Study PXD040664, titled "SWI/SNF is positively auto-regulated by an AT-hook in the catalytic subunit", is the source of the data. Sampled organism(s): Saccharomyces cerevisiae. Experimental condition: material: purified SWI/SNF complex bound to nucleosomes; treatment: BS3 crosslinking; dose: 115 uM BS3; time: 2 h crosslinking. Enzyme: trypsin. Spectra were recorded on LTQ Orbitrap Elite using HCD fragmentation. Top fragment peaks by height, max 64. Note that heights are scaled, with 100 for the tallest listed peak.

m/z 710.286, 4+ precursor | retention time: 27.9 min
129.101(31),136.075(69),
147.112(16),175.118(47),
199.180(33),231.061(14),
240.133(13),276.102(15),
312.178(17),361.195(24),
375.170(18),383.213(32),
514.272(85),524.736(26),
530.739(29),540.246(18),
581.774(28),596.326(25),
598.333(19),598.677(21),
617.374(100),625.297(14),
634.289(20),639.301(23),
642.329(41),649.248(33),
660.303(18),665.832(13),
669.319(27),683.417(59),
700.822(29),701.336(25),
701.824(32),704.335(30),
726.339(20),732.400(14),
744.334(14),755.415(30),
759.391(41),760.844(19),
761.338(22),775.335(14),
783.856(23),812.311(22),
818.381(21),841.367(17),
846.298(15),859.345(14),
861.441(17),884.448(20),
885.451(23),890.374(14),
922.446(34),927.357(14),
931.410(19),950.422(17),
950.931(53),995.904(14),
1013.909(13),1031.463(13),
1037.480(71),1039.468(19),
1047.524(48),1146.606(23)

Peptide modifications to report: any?
Yes, it carries oxidation on M1.

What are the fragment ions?
175.118  y1 +R
312.178  y2 +H
383.213  y3 +A
596.326  y5 +NV
759.391  y6 +Y
922.446  y7 +Y
1037.480  y8 +D
669.319  y11++ +SNV
726.339  y12++ +N
783.856  y13++ +D
841.367  y14++ +D
1013.909  y17++ +DDD
649.248  b5
812.311  b6 +Y
927.357  b7 +D
660.303  y11-H2O++
775.335  y13-NH3++
890.374  y15-NH3++
540.246  internal-YYNV
136.075  Imm-Y

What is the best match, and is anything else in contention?
#1 M[Oxidation]KDEEYDDDDDNSNVDYYNVAHR	99%

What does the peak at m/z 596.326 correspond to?
m/z 596.326 is assigned as y5, that is, the last 5 residues (NVAHR), charge 1+.